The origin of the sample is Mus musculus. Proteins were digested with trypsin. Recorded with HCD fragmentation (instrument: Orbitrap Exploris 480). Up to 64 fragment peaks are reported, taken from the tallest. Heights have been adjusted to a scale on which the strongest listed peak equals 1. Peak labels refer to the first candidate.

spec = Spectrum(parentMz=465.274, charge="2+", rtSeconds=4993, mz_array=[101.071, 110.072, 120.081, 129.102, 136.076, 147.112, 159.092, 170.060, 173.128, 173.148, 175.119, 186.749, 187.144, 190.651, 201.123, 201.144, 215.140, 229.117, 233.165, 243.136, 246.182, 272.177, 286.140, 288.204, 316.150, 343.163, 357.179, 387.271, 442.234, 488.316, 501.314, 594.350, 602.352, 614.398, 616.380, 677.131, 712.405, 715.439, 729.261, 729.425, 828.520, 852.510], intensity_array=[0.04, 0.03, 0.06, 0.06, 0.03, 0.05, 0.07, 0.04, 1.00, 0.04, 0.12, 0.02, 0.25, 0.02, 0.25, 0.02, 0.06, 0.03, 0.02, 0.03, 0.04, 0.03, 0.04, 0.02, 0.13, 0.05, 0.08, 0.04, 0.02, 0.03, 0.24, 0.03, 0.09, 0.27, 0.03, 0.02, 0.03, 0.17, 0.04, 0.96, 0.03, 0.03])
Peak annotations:
m/z 175.119: y1+
m/z 288.204: y2+
m/z 387.271: y3+
m/z 501.314: y4+
m/z 614.398: y5+
m/z 729.425: y6+
m/z 201.123: b2+
m/z 316.150: b3+
m/z 712.405: y6-NH3+
m/z 173.128: a2+
m/z 229.117: internal LD
m/z 343.163: internal DIN
First choice: SLDINVLR (0.99)
Modifications: none | Formula: C40H72N12O13 | Calculated mass: 928.5342 Da | Cleavages seen: 6 of 7 | Protein match: Stromal membrane-associated protein 2 (Smap2, Q7TN29) | Residues: 127-134 | Order taken from the database: S1-L2